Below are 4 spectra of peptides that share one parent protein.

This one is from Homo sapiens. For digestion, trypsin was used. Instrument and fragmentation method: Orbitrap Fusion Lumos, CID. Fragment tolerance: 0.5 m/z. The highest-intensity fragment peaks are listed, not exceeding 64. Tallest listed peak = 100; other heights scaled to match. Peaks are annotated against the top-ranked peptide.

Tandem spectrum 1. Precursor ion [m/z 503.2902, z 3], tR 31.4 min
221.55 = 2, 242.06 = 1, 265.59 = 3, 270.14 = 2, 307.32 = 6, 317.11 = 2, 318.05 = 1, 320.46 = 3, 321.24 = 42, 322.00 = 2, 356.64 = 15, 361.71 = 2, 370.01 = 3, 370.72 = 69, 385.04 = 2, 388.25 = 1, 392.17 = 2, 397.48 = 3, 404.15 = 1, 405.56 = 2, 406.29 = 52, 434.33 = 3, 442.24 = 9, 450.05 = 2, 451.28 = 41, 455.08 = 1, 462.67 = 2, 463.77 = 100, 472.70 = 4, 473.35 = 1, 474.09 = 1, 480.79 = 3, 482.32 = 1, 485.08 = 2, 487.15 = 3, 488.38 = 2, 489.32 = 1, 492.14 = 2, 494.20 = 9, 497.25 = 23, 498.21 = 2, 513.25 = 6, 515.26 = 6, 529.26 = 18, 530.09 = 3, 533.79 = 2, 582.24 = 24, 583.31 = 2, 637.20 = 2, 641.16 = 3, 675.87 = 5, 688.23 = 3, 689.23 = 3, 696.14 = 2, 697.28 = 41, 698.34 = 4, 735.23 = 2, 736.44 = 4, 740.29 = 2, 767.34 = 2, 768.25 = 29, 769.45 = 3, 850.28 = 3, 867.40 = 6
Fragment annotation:
mz,ion
321.24,b3^2
370.72,b4^2
406.29,b5^2
442.24,b1
451.28,y1
463.77,b6^2
497.25,precursor-H2O^3
513.25,b2
529.26,b7^2
533.79,y7^2
582.24,y2
583.31,y2 13C
697.28,y3
698.34,y3 13C
768.25,y4
867.40,y5
Rank 1: [TMTpro]-HAQVADMK[TMTpro], probability 99%

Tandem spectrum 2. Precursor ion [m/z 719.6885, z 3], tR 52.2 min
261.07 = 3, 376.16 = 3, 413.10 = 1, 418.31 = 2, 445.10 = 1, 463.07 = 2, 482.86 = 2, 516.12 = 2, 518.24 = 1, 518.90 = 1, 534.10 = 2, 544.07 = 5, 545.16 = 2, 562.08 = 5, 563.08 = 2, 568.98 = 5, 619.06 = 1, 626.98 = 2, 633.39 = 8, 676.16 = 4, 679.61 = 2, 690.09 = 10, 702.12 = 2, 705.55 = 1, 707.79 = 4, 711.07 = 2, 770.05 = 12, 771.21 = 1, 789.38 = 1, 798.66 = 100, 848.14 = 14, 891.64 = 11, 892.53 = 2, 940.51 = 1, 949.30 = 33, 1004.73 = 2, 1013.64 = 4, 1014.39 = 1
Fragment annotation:
mz,ion
261.07,b2
376.16,b3
463.07,b4
544.07,b5-H2O
545.16,b5-H2O 13C
568.98,y7^2
633.39,y8^2
676.16,y15^3
690.09,y9^2
770.05,y10^2
798.66,y11^2
848.14,y12^2
891.64,y13^2
949.30,y14^2
1013.64,y15^2
Rank 1: MEDSVGC[Carbamidomethyl]LETAEEVK[TMTpro]R, probability 99%

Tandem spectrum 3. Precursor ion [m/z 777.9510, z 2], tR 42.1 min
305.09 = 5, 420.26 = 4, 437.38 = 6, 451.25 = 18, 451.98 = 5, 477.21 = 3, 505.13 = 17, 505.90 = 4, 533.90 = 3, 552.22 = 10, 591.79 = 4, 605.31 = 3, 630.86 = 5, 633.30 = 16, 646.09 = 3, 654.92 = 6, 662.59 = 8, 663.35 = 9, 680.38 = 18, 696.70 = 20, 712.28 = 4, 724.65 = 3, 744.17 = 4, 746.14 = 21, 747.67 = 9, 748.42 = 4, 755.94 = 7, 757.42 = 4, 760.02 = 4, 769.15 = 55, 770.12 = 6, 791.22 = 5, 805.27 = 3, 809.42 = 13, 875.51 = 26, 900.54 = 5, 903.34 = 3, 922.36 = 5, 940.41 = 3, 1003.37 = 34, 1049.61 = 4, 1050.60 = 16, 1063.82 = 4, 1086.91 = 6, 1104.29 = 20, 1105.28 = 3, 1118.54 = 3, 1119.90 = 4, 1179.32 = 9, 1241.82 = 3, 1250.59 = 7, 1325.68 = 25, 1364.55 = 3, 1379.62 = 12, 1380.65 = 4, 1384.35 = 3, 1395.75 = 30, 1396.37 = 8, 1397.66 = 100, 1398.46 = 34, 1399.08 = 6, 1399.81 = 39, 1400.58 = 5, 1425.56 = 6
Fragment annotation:
mz,ion
451.25,y1
477.21,a2
505.13,b2
552.22,y2
605.31,a3
633.30,b3
663.35,y3-NH3
680.38,y3
746.14,b4
769.15,precursor-H2O^2
791.22,y4-H2O
809.42,y4
875.51,b5
922.36,y5
1003.37,b6
1050.60,y6
1104.29,b7
1105.28,b7 13C
1179.32,y7
Rank 1: [TMTpro]-AEQLEQTK[TMTpro], probability 99%

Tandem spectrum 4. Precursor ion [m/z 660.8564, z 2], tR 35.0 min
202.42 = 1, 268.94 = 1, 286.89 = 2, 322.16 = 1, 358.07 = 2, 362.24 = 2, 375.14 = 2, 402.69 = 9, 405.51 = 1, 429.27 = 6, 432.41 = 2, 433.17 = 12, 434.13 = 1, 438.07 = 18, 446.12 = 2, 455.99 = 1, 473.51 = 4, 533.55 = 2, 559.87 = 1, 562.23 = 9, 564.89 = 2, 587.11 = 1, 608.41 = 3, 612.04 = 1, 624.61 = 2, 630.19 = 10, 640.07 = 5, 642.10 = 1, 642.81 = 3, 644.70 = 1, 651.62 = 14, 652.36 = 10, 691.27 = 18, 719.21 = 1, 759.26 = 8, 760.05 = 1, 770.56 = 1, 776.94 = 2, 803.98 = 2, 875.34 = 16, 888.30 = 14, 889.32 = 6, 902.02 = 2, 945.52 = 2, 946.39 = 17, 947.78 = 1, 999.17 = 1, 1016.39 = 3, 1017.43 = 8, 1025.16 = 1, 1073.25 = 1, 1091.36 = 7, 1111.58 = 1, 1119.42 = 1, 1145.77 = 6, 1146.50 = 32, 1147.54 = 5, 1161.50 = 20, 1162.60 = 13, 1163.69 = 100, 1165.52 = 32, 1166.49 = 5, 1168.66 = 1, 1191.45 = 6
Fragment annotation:
mz,ion
358.07,y3-NH3
375.14,y3
433.17,b1
434.13,b1 13C
446.12,y4
562.23,b2
630.19,y6
651.62,precursor-H2O^2
691.27,b3
759.26,y7
875.34,b5
888.30,y8
889.32,y8 13C
946.39,b6
1017.43,b7
1146.50,b8
1147.54,b8 13C
Rank 1: [TMTpro]-QEELAAAER, probability 99%

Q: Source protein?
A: Myosin-9 (MYH9, P35579).